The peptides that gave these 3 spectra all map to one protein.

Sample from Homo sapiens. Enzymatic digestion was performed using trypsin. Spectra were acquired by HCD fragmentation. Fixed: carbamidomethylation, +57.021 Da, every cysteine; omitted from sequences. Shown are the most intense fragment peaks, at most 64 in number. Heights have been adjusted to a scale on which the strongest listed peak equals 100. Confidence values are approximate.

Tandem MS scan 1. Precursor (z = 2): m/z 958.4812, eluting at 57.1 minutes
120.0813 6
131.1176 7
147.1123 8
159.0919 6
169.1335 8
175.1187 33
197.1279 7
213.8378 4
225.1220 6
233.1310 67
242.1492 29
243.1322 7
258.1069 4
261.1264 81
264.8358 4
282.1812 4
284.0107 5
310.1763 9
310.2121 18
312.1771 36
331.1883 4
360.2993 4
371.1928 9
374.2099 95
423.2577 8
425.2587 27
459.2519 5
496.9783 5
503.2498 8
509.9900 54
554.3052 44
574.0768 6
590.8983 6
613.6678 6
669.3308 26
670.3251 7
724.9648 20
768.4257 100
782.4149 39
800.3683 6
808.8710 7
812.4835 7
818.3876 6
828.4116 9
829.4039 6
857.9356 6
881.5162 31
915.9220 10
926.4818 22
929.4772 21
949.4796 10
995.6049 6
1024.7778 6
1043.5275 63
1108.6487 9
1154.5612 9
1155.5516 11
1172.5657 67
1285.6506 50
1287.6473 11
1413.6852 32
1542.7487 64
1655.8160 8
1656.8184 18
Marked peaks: 175.1187 (y1 +R) | 312.1771 (y2 +H) | 425.2587 (y3 +I) | 554.3052 (y4 +E) | 669.3308 (y5 +D) | 782.4149 (y6 +L) | 929.4772 (y7 +F) | 1043.5275 (y8 +N) | 1172.5657 (y9 +E) | 1285.6506 (y10 +L) | 1542.7487 (y12 +EQ) | 828.4116 (y13 2+ +I) | 261.1264 (b2 +M[+15.9949]L) | 374.2099 (b3 +I) | 503.2498 (b4 +E) | 1154.5612 (y9-H2O) | 1155.5516 (y9-NH3) | 197.1279 (b2-CH4SO) | 310.2121 (b3-CH4SO) | 233.1310 (a2) | 926.4818 (p-CH4SO 2+) | 949.4796 (p-H2O 2+) | 225.1220 (internal IE-H2O) | 242.1492 (internal QL) | 243.1322 (internal IE) | 258.1069 (internal EQ) | 371.1928 (internal IEQ) | 120.0813 (Imm-F)
Call: M[+15.9949]LIEQLENFLDEIHR - 0.99

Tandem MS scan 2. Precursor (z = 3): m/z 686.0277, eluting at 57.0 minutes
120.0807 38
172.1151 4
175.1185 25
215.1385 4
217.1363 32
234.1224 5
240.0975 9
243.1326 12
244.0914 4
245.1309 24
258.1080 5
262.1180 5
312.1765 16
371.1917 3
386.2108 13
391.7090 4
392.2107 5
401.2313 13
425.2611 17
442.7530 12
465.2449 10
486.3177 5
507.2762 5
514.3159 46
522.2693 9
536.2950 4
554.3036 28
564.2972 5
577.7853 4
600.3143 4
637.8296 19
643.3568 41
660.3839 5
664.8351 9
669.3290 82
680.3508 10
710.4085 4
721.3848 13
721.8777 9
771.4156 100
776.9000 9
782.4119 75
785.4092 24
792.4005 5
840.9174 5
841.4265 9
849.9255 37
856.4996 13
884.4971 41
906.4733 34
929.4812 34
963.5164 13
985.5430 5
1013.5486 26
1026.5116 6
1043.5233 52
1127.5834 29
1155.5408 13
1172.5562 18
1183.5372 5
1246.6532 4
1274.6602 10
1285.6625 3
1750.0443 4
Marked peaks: 175.1185 (y1 +R) | 312.1765 (y2 +H) | 425.2611 (y3 +I) | 554.3036 (y4 +E) | 669.3290 (y5 +D) | 782.4119 (y6 +L) | 391.7090 (y6 2+) | 929.4812 (y7 +F) | 465.2449 (y7 2+) | 1043.5233 (y8 +N) | 522.2693 (y8 2+) | 1172.5562 (y9 +E) | 401.2313 (b3 +RML) | 514.3159 (b4 +I) | 643.3568 (b5 +E) | 771.4156 (b6 +Q) | 386.2108 (b6 2+) | 884.4971 (b7 +L) | 442.7530 (b7 2+) | 1013.5486 (b8 +E) | 507.2762 (b8 2+) | 1127.5834 (b9 +N) | 564.2972 (b9 2+) | 1274.6602 (b10 +F) | 637.8296 (b10 2+) | 536.2950 (y4-H2O) | 1155.5408 (y9-NH3) | 577.7853 (y9-H2O 2+) | 486.3177 (a4) | 856.4996 (a7) | 985.5430 (a8) | 1246.6532 (a10) | 680.3508 (p-NH3 3+) | 215.1385 (internal IE-CO) | 217.1363 (internal ML-CO) | 234.1224 (internal NF-CO) | 240.0975 (internal EQ-H2O) | 243.1326 (internal IE) | 244.0914 (internal EN) | 245.1309 (internal ML) | 258.1080 (internal EQ) | 262.1180 (internal NF) | 371.1917 (internal IEQ) | 120.0807 (Imm-F)
Call: RMLIEQLENFLDEIHR - 0.99

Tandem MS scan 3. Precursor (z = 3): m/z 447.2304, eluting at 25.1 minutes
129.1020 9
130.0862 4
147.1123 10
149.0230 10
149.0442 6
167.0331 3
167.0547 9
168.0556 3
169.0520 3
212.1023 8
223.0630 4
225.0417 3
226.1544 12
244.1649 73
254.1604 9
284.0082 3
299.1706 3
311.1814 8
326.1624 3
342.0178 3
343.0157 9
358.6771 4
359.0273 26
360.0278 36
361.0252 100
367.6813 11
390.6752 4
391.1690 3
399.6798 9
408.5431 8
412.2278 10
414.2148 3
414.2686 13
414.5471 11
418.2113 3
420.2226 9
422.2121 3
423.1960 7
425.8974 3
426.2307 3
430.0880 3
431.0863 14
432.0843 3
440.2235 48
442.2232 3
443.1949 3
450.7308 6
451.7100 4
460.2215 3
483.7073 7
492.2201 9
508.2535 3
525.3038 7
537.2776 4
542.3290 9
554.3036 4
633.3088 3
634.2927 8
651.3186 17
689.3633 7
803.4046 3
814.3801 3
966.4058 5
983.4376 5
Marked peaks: 147.1123 (y1 +K) | 244.1649 (y2 +P) | 414.2686 (y4 +GI) | 542.3290 (y5 +Q) | 689.3633 (y6 +M[+15.9949]) | 803.4046 (y7 +N) | 450.7308 (y8 2+ +P) | 254.1604 (b2 +RP) | 311.1814 (b3 +G) | 440.2235 (b4 +E) | 537.2776 (b5 +P) | 651.3186 (b6 +N) | 326.1624 (b6 2+) | 399.6798 (b7 2+ +M[+15.9949]) | 983.4376 (b9 +QG) | 492.2201 (b9 2+) | 129.1020 (y1-H2O) | 130.0862 (y1-NH3) | 226.1544 (y2-H2O) | 525.3038 (y5-NH3) | 442.2232 (y8-NH3 2+) | 422.2121 (b4-H2O) | 423.1960 (b4-NH3) | 212.1023 (b4-NH3 2+) | 633.3088 (b6-H2O) | 634.2927 (b6-NH3) | 390.6752 (b7-H2O 2+) | 391.1690 (b7-NH3 2+) | 966.4058 (b9-NH3) | 483.7073 (b9-NH3 2+) | 412.2278 (a4) | 425.8974 (p-CH4SO 3+) | 299.1706 (internal QGI) | 426.2307 (p-CH4SO 3+ 13C)
Call: RPGEPNM[+15.9949]QGIPK - 0.99

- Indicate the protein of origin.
  Integrator complex subunit 6 (INTS6, Q9UL03).

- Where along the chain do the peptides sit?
  RPGEPNMQGIPK (644-655), RMLIEQLENFLDEIHR (861-876), MLIEQLENFLDEIHR (862-876).

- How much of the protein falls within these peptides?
  28 out of 887 residues (3%).